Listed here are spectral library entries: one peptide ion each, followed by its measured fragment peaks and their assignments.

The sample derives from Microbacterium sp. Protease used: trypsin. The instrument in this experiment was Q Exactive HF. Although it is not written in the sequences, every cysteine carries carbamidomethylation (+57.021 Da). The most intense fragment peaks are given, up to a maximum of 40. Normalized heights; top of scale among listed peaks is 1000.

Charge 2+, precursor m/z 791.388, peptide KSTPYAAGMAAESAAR
ion 129.103: 92
ion 175.119: 96 (y1)
ion 198.122: 110 (b2-H2O)
ion 317.184: 106 (b3)
ion 675.339: 118 (y7)
ion 727.461: 121
ion 863.403: 521 (y9)
ion 934.444: 523 (y10)
ion 1005.474: 298 (y11)
ion 1168.538: 135 (y12)
ion 1265.590: 1000 (b13)
Assignment confidence: confident

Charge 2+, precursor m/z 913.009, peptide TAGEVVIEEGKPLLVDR
ion 175.118: 421 (y1)
ion 359.154: 560 (b4)
ion 440.215: 224 (b5-H2O)
ion 458.225: 240 (b5)
ion 557.289: 187 (b6)
ion 712.429: 471 (y6)
ion 897.553: 435 (y8)
ion 1026.587: 158 (y9)
ion 1027.591: 165 (y9 M+1)
ion 1155.640: 548 (y10)
ion 1156.634: 696 (y10 M+1)
ion 1268.707: 614 (y11)
ion 1269.721: 1000
ion 1367.784: 168 (y12)
ion 1368.793: 634
Assignment confidence: confident

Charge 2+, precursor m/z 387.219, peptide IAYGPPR
ion 69.071: 24
ion 70.066: 24 (immonium P)
ion 72.081: 84
ion 76.902: 15
ion 84.081: 14
ion 86.097: 1000 (immonium L/I)
ion 88.040: 20
ion 101.072: 63
ion 127.087: 19
ion 129.102: 15
ion 136.076: 240 (immonium Y)
ion 141.066: 25
ion 143.118: 16
ion 157.133: 346 (a2)
ion 159.077: 24
ion 175.119: 78 (y1)
ion 185.129: 178 (b2)
ion 186.124: 61
ion 201.124: 72
ion 207.113: 18
ion 212.928: 16
ion 221.092: 25 (internal YG)
ion 272.172: 20 (y2)
ion 309.191: 15
ion 352.199: 56 (y3-NH3)
ion 369.224: 101 (y3)
ion 409.216: 23 (y4-NH3)
ion 426.245: 213 (y4)
ion 445.296: 26
ion 560.325: 49
ion 589.309: 312 (y5)
ion 660.346: 151 (y6)
Assignment confidence: confident